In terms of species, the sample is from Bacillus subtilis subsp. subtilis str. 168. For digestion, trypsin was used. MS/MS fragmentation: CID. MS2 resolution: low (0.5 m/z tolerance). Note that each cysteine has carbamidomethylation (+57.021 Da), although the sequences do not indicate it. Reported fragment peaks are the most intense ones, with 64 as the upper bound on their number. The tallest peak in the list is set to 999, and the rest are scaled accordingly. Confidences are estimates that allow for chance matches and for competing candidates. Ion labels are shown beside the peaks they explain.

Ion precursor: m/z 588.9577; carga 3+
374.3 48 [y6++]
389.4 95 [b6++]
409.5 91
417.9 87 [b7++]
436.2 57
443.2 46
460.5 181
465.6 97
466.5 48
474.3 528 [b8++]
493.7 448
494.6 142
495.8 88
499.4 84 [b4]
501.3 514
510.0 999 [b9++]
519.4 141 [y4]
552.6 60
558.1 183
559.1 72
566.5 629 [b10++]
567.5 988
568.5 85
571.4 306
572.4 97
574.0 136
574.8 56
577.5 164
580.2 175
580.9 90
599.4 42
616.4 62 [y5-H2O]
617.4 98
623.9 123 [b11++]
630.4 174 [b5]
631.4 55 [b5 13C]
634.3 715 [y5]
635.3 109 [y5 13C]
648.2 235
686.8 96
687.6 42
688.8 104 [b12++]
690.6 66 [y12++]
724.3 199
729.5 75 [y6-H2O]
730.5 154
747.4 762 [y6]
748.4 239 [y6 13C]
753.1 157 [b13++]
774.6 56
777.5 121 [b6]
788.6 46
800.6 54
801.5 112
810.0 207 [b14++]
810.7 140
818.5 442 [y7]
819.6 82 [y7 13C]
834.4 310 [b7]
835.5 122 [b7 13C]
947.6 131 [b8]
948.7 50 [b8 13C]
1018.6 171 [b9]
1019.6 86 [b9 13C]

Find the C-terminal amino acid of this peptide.
Lysine, symbol K.

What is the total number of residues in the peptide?
Peptide length = 15 residues.

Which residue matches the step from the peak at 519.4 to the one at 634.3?
The separation is 114.9, consistent with aspartate (D) at residue mass 115.0.

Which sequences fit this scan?
RDNLMFGLALDEENK (99%)

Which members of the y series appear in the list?
y4, y5, y6, y7 and y12.